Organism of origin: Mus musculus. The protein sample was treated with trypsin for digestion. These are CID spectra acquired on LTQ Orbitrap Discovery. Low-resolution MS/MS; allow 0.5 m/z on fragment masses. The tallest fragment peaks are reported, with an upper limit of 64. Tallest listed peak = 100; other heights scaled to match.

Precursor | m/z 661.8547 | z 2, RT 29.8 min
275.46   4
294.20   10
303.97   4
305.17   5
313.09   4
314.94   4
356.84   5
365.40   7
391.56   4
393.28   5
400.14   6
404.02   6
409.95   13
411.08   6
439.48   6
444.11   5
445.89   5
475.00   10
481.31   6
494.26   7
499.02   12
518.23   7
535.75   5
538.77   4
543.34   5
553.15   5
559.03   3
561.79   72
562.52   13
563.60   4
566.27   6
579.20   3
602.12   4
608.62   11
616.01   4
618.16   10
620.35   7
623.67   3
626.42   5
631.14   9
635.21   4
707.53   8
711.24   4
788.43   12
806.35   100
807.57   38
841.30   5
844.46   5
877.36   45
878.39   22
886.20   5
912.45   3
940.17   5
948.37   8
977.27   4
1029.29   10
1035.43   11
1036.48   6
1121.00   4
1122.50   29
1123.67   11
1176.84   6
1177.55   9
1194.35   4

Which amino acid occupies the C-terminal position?
K, lysine.

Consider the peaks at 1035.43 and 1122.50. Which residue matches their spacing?
The residue mass of serine (S) is 87.03, which matches the gap of 87.07.

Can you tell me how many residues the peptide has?
The peptide has 13 residues.

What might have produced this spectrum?
SISSAAPSKEAFK (prob. 0.99)

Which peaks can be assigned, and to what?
{"806.35": "y7", "561.79": "y11++", "877.36": "y8", "1122.50": "y11", "878.39": "y8 isotope", "499.02": "b6-H2O", "788.43": "y7-H2O", "1123.67": "y11 isotope", "1035.43": "y10", "294.20": "y2", "618.16": "y12++", "1029.29": "b11", "475.00": "y9++", "948.37": "y9", "518.23": "y10++", "494.26": "y4", "1036.48": "y10 isotope"}

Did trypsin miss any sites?
Yes, 1: after K9.

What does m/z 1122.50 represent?
Identity of m/z 1122.50: y11 - the last 11 residues (SSAAPSKEAFK), charge 1+.

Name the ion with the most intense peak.
The signal at m/z 806.35 corresponds to y7, namely the last 7 residues (PSKEAFK), charge 1+.